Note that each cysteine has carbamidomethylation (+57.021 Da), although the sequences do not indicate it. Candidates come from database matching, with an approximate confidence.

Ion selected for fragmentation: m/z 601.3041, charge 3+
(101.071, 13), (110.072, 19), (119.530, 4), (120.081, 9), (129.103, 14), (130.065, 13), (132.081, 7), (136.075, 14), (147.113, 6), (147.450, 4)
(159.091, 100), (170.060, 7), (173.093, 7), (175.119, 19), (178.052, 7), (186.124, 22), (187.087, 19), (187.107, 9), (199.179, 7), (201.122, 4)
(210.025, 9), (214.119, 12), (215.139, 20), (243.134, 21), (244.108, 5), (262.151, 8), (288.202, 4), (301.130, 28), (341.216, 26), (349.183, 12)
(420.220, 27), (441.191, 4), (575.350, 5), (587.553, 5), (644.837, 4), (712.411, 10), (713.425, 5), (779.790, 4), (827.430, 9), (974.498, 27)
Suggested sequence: GGWVNSQVFDHTSVIR (prob. 99%)
PTMs: none | Monoisotopic mass: 1800.8907 Da | Precursor error: -0.1 ppm | Intensity explained: 54% | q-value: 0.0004 | Precursor neutral mass: 1800.890 Da
Assigned peaks:
(101.071, 13) imm(Q), (110.072, 19) imm(H), (119.530, 4) ?, (120.081, 9) imm(F), (129.103, 14) ?, (130.065, 13) ?, (132.081, 7) ?, (136.075, 14) ?, (147.113, 6) ?, (147.450, 4) ?
(159.091, 100) imm(W), (170.060, 7) ?, (173.093, 7) ?, (175.119, 19) y(1), (178.052, 7) ?, (186.124, 22) internal-VN-CO, (187.087, 19) ?, (187.107, 9) internal-SV, (199.179, 7) ?, (201.122, 4) ?
(210.025, 9) ?, (214.119, 12) internal-VN, (215.139, 20) ?, (243.134, 21) ?, (244.108, 5) internal-GW, (262.151, 8) ?, (288.202, 4) y(2), (301.130, 28) b(3), (341.216, 26) ?, (349.183, 12) ?
(420.220, 27) ?, (441.191, 4) ?, (575.350, 5) y(5), (587.553, 5) ?, (644.837, 4) y(11)++, (712.411, 10) y(6), (713.425, 5) ?, (779.790, 4) ?, (827.430, 9) y(7), (974.498, 27) y(8)

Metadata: Enzyme: trypsin. Acquisition instrument: Orbitrap Fusion. Fragment peaks have been charge-reduced to 1+ wherever their charge could be determined.